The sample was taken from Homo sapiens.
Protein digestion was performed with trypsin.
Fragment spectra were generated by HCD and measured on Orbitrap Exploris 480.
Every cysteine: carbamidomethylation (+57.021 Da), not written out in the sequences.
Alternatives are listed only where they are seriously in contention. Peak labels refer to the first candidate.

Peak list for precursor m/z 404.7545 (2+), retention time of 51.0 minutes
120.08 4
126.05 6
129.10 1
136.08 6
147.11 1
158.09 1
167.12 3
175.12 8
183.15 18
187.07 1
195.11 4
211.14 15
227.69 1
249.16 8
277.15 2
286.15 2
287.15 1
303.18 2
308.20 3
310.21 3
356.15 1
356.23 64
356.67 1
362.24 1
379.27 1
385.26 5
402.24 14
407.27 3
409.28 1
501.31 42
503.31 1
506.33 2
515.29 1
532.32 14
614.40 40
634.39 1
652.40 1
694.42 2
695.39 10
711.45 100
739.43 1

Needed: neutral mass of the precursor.
Neutral mass: 807.494 Da; formula: (m/z − 1.00728) × 2.

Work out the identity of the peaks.
158.09 y1-17 | 167.12 a2 | 175.12 y1 | 183.15 int. PL-28 | 195.11 b2 | 211.14 int. PL | 286.15 y2-17 | 303.18 y2 | 308.20 b3 | 310.21 int. PLV | 356.23 y6^2 | 379.27 a4 | 402.24 y3 | 407.27 b4 | 409.28 int. PLVV | 501.31 y4 | 506.33 b5 | 614.40 y5 | 634.39 b6 | 694.42 y6-17 | 711.45 y6

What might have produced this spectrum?
* PPLVVQR (99%)

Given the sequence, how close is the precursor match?
-2.7 ppm, based on a calculated m/z of 404.7556.

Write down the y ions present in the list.
y1, y2, y3, y4, y5 and y6.

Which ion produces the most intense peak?
The annotation at m/z 711.45 is y6, which stands for the last 6 residues (PLVVQR), charge 1+.

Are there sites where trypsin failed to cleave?
The peptide contains none.